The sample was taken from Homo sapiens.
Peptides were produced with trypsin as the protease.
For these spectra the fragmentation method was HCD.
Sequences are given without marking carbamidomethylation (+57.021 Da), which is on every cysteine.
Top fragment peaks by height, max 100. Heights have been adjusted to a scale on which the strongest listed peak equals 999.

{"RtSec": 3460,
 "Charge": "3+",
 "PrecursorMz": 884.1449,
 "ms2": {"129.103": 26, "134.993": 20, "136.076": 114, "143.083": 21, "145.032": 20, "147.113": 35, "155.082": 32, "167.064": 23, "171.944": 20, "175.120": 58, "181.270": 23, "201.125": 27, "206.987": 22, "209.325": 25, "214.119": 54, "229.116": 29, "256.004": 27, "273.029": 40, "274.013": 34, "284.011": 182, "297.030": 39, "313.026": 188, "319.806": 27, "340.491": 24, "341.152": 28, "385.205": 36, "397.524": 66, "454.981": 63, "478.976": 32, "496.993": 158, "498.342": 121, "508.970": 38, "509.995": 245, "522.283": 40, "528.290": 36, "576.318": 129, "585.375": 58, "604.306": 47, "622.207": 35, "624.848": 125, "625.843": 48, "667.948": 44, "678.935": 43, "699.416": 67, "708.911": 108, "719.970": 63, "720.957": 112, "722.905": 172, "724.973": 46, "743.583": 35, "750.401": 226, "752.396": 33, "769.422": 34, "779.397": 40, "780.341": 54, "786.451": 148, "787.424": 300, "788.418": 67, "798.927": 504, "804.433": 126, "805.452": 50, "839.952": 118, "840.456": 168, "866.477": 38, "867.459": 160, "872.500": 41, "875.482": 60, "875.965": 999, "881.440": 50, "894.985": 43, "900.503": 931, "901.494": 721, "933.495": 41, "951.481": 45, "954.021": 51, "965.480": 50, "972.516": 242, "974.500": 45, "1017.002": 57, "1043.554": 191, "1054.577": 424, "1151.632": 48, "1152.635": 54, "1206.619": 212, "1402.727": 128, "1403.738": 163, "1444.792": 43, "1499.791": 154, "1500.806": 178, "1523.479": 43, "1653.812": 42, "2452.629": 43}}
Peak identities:
175.120	y1
498.342	y4
585.375	y5
699.416	y6
786.451	y7
972.516	y9
1043.554	y10
522.283	y10^2
1206.619	y11
1402.727	y13
1499.791	y14
750.401	y14^2
798.927	y15^2
875.965	y17^2
787.424	b7
900.503	b8
1054.577	b10
1151.632	b11
576.318	b11^2
624.848	b12^2
1444.792	b14
722.905	b14^2
804.433	b15^2
839.952	b16^2
875.482	b17^2
769.422	y7-NH3
867.459	y17-NH3^2
1152.635	y22-H2O^2
385.205	b7-H2O^2
866.477	b17-H2O^2
143.083	internal AA
155.082	internal PG
136.076	Y immonium
840.456	b16^2+i
1403.738	y13+i
1500.806	y14+i
Peptide call: RDGLLTMLPGPPPVYAADSNSPLLR
Chance of being right: 99%
Chemical formula: C118H192N32O35S | Calculated mass: 2649.3949 Da | Share of listed intensity explained: 64% | Measured neutral mass: 2649.413 Da